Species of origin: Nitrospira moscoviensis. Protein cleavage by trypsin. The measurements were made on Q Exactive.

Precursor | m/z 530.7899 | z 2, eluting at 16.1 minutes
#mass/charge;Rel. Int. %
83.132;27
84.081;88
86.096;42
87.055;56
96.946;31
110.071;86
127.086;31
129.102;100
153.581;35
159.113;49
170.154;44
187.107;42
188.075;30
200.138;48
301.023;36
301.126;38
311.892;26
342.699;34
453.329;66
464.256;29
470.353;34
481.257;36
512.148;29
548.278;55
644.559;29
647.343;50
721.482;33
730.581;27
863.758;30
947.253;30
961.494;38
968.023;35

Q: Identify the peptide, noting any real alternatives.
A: VSNIVHYTK
Assignment confidence: high, 99%

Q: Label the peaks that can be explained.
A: 129.102 y1-H2O | 84.081 K-NH3 immonium | 110.071 H immonium | 87.055 N immonium | 548.278 y4 | 647.343 y5 | 159.113 a2 | 187.107 b2 | 86.096 L/I immonium | 961.494 y8 | 481.257 y8²⁺ | 464.256 int NIVH

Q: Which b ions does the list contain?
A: b2.

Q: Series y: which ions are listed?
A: y4, y5 and y8.

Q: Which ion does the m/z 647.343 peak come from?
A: You are looking at y5 at m/z 647.343, which corresponds to the last 5 residues (VHYTK), charge 1+.